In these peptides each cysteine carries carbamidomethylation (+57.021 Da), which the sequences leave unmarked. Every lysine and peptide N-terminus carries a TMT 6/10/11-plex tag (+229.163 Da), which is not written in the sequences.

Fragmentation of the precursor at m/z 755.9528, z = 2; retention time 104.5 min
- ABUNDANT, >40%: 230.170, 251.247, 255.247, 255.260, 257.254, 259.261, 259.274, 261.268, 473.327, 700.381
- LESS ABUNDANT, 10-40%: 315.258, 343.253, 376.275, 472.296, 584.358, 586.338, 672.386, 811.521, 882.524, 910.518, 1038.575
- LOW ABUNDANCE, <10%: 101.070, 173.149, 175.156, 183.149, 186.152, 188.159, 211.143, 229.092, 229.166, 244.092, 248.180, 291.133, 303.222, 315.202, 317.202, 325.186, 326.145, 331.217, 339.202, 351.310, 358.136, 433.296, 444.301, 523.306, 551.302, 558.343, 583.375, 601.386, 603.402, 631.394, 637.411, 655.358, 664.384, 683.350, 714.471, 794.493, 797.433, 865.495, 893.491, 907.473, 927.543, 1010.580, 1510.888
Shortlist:
1. LENNPLQPK (confidence 0.99)
PTMs: only the fixed ones | Formula: C62[13C]8H117N15[15N]2O19 | Calculated mass: 1509.8921 Da | Mass error: -0.7 ppm | Bond coverage: 8 of 8 | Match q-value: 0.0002 | Protein: Protein quiver (MGAL_10B041811, A0A8B6E6S8) | Neutral mass: 1509.891 Da | Order not fixed by the main ion series: none
Matched peaks: 101.070 -> Imm-Q; 230.170 -> tag ion; 315.258 -> a1; 325.186 -> NPL internal; 326.145 -> NNP internal; 339.202 -> PLQ internal; 343.253 -> b1; 358.136 -> ENN internal; 376.275 -> y1; 444.301 -> a2; 472.296 -> b2; 473.327 -> y2; 558.343 -> a3; 583.375 -> y3-H2O; 584.358 -> y3-NH3; 586.338 -> b3; 601.386 -> y3; 672.386 -> a4; 683.350 -> b4-NH3; 700.381 -> b4; 714.471 -> y4; 794.493 -> y5-NH3; 797.433 -> b5; 811.521 -> y5; 882.524 -> a6; 893.491 -> b6-NH3; 910.518 -> b6; 1010.580 -> a7; 1038.575 -> b7; 1510.888 -> precursor

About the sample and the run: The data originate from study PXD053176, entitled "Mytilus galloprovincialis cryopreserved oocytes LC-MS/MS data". Organism of origin: Mytilus galloprovincialis. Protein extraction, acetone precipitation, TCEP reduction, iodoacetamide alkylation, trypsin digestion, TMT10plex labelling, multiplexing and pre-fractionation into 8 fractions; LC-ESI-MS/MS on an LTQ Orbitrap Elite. Sample conditions: material: oocytes; multiplexed conditions: seawater control, DMSO 1.5 M, ethylene glycol 1.5 M, each cryoprotectant with flash freezing or monitored slow freezing; fraction: 5. The digest was prepared with trypsin. Spectra were acquired on LTQ Orbitrap Elite.